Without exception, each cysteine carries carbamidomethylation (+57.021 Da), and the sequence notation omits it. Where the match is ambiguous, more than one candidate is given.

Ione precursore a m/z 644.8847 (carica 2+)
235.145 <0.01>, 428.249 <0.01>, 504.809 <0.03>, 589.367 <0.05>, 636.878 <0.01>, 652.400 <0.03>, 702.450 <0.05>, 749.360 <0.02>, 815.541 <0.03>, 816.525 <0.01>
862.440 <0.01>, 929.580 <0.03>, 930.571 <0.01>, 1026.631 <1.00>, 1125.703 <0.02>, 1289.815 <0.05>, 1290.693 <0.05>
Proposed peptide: YVPNLLK[+86.0368]SLR
Conf.: 0.85
Other contenders: anything else, 0.15
Elemental formula: C60H101N15O16 | Error: -0.2 ppm | Cleavages seen: 6 of 9 | Protein match: Probable E3 ubiquitin-protein ligase HERC4 (Herc4, Q6PAV2) | Location: 231-240 | Organism: Mus musculus | Order not shown by the fragments: K7-R10
Labelled peaks:
235.145: a2
504.809: y8-H2O++
589.367: y4
652.400: int(PNLLK[+86.0368])
702.450: y5
815.541: y6
929.580: y7
1026.631: y8
1125.703: y9

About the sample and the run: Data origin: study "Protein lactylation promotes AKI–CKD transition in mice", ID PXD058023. Derived from Mus musculus. Sample conditions: material: kidney. Digestion: trypsin. Spectra from timsTOF Pro. Note that fragments of known charge are reported as if singly charged.